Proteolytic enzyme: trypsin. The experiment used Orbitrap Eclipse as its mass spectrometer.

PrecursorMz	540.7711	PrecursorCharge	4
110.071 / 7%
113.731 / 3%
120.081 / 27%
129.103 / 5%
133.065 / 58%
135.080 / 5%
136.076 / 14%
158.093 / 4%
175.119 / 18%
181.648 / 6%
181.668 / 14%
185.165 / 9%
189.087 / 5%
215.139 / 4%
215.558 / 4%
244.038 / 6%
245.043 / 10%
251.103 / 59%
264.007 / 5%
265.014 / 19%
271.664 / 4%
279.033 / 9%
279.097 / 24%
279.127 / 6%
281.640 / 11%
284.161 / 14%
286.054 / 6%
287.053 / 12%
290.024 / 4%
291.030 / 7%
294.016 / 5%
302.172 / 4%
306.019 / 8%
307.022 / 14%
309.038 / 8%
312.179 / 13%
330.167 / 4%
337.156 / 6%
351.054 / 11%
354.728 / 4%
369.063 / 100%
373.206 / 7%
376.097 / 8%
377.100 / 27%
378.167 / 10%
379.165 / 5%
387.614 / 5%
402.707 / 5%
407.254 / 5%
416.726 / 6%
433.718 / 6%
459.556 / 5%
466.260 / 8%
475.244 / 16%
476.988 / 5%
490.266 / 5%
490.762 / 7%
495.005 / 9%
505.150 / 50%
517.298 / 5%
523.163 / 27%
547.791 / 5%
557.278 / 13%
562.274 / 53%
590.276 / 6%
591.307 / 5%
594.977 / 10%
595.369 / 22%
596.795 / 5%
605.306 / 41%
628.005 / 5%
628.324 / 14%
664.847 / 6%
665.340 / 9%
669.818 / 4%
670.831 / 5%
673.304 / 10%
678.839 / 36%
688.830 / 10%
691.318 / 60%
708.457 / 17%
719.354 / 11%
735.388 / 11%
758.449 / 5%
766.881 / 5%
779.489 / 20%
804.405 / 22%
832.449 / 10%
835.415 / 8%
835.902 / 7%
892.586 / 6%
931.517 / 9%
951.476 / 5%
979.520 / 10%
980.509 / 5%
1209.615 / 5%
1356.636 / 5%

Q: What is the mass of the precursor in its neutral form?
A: That works out to 2159.055 Da: (m/z − 1.00728) × 4.

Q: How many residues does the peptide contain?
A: Number of residues: 18.

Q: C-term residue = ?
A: R = arginine.

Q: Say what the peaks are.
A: 175.119 y1 +R, 312.179 y2 +H, 475.244 y3 +Y, 562.274 y4 +S, 281.640 y4 2+, 691.318 y5 +E, 804.405 y6 +L, 402.707 y6 2+, 951.476 y7 +F, 688.830 y12 2+, 459.556 y12 3+, 766.881 y13 2+ +R, 835.415 y14 2+ +H, 557.278 y14 3+, 594.977 y15 3+ +L, 628.005 y16 3+ +V, 279.097 b2 +DY, 378.167 b3 +V, 1209.615 b11, 605.306 b11 2+, 678.839 b12 2+ +F, 735.388 b13 2+ +L, 158.093 y1-NH3, 673.304 y5-H2O, 337.156 y5-H2O 2+, 596.795 b11-NH3 2+, 251.103 a2, 330.167 LES internal, 407.254 LHR internal, 110.071 imm(H), 120.081 imm(F), 136.076 imm(Y)

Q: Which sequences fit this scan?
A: DYVLHRPGAAEFLESYHR
How sure: 99%